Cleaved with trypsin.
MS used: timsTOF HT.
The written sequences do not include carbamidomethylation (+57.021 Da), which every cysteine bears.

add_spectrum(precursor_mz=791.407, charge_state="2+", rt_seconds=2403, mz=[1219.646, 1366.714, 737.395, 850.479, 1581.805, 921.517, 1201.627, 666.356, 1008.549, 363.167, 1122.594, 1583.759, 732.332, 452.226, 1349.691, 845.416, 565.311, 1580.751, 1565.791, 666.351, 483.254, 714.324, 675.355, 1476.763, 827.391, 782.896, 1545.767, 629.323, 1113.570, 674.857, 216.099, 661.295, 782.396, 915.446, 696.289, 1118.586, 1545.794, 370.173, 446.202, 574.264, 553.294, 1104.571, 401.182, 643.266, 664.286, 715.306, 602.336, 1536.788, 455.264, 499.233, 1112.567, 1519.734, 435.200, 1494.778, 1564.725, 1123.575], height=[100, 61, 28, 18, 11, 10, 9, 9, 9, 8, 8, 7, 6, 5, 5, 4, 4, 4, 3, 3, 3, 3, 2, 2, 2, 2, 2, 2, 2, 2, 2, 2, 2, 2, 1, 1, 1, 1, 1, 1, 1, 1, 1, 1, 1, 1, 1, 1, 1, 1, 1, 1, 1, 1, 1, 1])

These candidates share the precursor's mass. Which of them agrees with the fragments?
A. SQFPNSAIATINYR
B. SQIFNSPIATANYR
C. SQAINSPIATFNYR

The answer is A.

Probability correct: 99%
Peak annotations: 452.23: y3+, 565.31: y4+, 666.36: y5+, 737.40: y6+, 850.48: y7+, 921.52: y8+, 1008.55: y9+, 1122.59: y10+, 1219.65: y11+, 1366.71: y12+, 1494.78: y13+, 216.10: b2+, 363.17: b3+, 574.26: b5+, 661.30: b6+, 732.33: b7+, 845.42: b8+, 435.20: y3-NH3+, 1201.63: y11-H2O+, 1349.69: y12-NH3+, 674.86: y12-H2O++, 1476.76: y13-H2O+, 714.32: b7-H2O+, 715.31: b7-NH3+, 1112.57: b11-H2O+, 1113.57: b11-NH3+, 782.40: prec-H2O++, 782.90: prec-NH3++, 1581.81: prec+, 370.17: PNSA internal, 446.20: FPNS internal, 483.25: PNSAI internal, 675.36: y12-H2O++ M+1